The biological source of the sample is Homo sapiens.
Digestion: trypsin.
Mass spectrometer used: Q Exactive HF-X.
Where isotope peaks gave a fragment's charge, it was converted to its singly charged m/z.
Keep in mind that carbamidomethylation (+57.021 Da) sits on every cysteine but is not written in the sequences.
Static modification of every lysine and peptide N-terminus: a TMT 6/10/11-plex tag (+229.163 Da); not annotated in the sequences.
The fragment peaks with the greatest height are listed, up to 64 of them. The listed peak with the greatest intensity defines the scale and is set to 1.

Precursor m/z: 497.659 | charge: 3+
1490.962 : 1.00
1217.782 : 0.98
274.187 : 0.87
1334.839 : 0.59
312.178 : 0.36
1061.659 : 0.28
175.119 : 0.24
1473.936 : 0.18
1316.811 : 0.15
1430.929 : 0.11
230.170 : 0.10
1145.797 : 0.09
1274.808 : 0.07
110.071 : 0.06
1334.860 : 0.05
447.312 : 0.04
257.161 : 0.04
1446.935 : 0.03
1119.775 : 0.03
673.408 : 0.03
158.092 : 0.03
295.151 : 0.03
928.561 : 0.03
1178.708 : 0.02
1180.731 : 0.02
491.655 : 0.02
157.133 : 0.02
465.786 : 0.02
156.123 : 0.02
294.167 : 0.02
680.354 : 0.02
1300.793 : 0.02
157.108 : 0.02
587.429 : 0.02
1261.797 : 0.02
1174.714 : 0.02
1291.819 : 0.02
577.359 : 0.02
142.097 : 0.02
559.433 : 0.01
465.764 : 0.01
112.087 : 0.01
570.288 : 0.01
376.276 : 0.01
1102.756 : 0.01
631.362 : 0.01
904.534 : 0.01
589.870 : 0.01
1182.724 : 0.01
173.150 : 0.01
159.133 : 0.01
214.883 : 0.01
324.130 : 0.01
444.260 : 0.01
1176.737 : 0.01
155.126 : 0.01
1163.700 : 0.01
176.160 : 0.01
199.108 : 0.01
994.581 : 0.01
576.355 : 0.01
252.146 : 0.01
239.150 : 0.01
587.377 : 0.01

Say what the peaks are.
{"y1+": 175.119, "y2+": 274.187, "y6+": 904.534, "b1+": 587.429, "b4+": 1102.756, "b5+": 1217.782, "y1-H2O+": 157.108, "y1-NH3+": 158.092, "y2-NH3+": 257.161, "y6-NH3++": 444.260, "a1+": 559.433, "parent-H2O+++": 491.655, "parent+": 1490.962, "int. TGKD": 631.362, "imm R-NH3": 112.087, "tag ion": 230.170}

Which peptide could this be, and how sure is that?
KTGKDVR
How sure: 95%